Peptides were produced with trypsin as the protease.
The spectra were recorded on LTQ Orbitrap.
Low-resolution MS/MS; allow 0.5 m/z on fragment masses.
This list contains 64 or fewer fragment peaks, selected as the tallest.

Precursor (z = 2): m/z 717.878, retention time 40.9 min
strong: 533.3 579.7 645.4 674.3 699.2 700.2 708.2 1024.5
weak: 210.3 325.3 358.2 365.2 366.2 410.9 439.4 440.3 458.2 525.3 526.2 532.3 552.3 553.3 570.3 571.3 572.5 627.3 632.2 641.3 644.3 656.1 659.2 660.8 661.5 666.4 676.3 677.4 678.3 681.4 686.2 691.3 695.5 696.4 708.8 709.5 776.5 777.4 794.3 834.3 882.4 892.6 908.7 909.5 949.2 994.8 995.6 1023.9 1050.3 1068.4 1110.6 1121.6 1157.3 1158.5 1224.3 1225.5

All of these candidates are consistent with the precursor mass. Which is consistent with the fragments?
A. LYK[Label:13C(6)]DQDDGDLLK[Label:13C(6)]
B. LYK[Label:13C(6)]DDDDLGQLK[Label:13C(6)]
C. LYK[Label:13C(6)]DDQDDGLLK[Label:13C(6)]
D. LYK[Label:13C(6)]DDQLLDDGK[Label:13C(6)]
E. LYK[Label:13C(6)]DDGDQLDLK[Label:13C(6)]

D
Number of matched b and y ions: 8 for A, 9 for B, 10 for C, 18 for D and 9 for E.

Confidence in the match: 99%
What each peak is: 210.3 [y2], 325.3 [y3], 440.3 [y4], 553.3 [y5], 666.4 [y6], 794.3 [y7], 909.5 [y8], 1024.5 [y9], 1158.5 [y10], 579.7 [y10++], 661.5 [y11++], 526.2 [b4], 641.3 [b5], 882.4 [b7], 995.6 [b8], 1110.6 [b9], 1225.5 [b10], 776.5 [y7-H2O], 777.4 [y7-NH3], 892.6 [y8-NH3], 708.8 [prec-H2O++]